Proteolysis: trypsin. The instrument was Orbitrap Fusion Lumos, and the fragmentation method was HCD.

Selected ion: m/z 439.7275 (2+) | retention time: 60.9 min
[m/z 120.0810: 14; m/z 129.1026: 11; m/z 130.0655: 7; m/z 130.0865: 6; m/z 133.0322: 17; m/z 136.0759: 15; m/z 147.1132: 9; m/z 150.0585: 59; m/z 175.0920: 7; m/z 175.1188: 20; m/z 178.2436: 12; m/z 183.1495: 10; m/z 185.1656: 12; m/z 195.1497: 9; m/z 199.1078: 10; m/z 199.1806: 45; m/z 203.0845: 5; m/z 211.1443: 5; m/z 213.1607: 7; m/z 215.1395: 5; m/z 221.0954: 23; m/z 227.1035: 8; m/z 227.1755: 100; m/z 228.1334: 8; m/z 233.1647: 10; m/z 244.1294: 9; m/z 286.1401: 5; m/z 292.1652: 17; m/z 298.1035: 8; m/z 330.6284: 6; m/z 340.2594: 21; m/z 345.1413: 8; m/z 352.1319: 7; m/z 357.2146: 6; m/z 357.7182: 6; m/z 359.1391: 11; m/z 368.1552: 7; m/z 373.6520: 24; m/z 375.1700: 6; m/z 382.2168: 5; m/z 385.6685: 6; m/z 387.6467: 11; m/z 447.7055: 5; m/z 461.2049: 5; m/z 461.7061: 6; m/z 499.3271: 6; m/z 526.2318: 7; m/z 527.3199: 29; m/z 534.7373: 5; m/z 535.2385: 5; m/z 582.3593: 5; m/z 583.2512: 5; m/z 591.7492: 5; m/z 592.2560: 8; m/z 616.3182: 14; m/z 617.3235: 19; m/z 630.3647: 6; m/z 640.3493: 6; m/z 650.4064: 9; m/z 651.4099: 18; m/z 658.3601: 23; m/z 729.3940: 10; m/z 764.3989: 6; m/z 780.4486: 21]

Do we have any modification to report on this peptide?
No, there is none to report.

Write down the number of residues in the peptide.
Residue count: 8.

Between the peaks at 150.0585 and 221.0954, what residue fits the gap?
Gap: 71.0369 | Match: alanine (A) | Residue mass: 71.0371

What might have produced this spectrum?
KDLGLMAM [98%]

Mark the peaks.
150.0585 → y1
221.0954 → y2
244.1294 → b2
357.2146 → b3
527.3199 → b5
658.3601 → b6
729.3940 → b7
203.0845 → y2-H2O
227.1035 → b2-NH3
199.1078 → b4-NH3++
640.3493 → b6-H2O
499.3271 → a5
630.3647 → a6
286.1401 → int(DLG)

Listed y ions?
y1 and y2.

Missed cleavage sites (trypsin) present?
n = 1; after K1.

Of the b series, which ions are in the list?
b2, b3, b5, b6 and b7.